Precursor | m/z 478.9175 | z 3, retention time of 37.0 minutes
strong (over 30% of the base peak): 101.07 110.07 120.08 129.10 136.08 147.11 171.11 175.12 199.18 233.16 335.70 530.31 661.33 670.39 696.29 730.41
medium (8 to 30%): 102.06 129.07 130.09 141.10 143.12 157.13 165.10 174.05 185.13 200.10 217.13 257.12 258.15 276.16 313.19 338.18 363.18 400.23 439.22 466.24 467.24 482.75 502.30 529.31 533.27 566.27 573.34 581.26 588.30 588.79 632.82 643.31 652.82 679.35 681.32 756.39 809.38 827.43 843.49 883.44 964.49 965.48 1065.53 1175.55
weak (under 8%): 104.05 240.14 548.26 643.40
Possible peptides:
#1 LGAQTHAIGFYEK: very strong, 99%
Theoretical neutral mass: 1433.7303 Da
Precursor error: +0.2 ppm
Share of listed intensity explained: 58%
Cleavages seen: 10 of 12
Species: Paracoccus denitrificans
Observed mass: 1433.731 Da
Fragment assignments: 147.11 = y(1) +K, 276.16 = y(2) +E, 439.22 = y(3) +Y, 643.31 = y(5) +GF, 756.39 = y(6) +I, 827.43 = y(7) +A, 964.49 = y(8) +H, 482.75 = y(8)++, 1065.53 = y(9) +T, 533.27 = y(9)++, 632.82 = y(11)++ +AQ, 661.33 = y(12)++ +G, 171.11 = b(2) +LG, 679.35 = b(7), 129.10 = y(1)-H2O, 130.09 = y(1)-NH3, 258.15 = y(2)-H2O, 588.30 = y(10)-H2O++, 588.79 = y(10)-NH3++, 652.82 = y(12)-NH3++, 143.12 = a(2), 129.07 = int GA, 157.13 = int AI-CO, 185.13 = int AI, 200.10 = int AQ, 257.12 = int GAQ, 101.07 = Imm-Q, 102.06 = Imm-E, 110.07 = Imm-H, 120.08 = Imm-F, 136.08 = Imm-Y

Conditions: Derived from Paracoccus denitrificans SD1. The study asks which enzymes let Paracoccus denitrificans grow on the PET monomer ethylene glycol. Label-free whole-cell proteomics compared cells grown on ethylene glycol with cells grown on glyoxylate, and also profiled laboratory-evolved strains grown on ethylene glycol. The sample: material: cells. Proteolytic enzyme: trypsin. Fragmentation by HCD; spectra measured on Orbitrap Exploris 480.